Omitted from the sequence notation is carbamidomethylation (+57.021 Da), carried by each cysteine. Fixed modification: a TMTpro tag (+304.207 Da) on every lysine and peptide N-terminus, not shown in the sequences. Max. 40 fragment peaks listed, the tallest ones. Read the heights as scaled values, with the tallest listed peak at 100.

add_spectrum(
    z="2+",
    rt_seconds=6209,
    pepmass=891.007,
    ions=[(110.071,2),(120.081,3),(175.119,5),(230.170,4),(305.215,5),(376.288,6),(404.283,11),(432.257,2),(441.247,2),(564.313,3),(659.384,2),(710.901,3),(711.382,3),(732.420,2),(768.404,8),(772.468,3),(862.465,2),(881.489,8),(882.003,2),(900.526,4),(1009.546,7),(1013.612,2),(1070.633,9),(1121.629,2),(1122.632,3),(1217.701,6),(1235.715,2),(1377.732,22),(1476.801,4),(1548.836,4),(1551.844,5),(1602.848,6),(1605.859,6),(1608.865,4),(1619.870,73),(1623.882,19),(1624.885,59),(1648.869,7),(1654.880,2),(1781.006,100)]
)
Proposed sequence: VCFGIQLLNAVSR
Probability: 99%
Formula: C73[13C]7H134N20[15N]2O21S | Intensity explained: 51% | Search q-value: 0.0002 | Source protein: Monoglyceride lipase (Mgll, Q8R431) | Location: 207-219 | Taxon: Rattus norvegicus | Precursor neutral mass: 1779.999 Da
Fragment assignments: 175.12 y1; 432.26 y4; 659.38 y6; 772.47 y7; 900.53 y8; 1013.61 y9; 1070.63 y10; 1217.70 y11; 1377.73 y12; 404.28 b1; 564.31 b2; 711.38 b3; 768.40 b4; 881.49 b5; 1009.55 b6; 1122.63 b7; 1235.72 b8; 376.29 a1; 882.00 precursor-H2O++; 1781.01 precursor; 120.08 Imm-F; 305.22 cleaved tag

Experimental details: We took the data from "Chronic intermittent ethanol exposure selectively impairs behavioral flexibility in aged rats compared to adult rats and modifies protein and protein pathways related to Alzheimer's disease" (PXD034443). Species of origin: Rattus norvegicus. The sample was digested using trypsin. Run on Q Exactive HF.